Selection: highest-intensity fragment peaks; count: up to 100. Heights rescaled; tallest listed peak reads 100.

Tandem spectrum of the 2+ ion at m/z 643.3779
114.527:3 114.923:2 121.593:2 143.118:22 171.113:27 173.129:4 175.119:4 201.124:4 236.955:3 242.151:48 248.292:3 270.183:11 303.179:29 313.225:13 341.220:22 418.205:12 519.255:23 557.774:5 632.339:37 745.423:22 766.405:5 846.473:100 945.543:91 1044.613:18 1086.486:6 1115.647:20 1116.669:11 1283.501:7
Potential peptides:
1. QLVTEGLIKER (confidence 90%)
PTMs: none
Calculated monoisotopic mass: 1284.7402 Da
Matched intensity: 35%
Cleavages seen: 3 of 10
Neutral mass: 1284.741 Da
What each peak is: 945.543 -> y8 | 242.151 -> b2 | 341.220 -> b3 | 1044.613 -> y9 | 313.225 -> a3 | 175.119 -> y1

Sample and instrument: The sample derives from Staphylococcus aureus. Proteolysis was carried out with trypsin. Acquisition instrument: Orbitrap Fusion Lumos.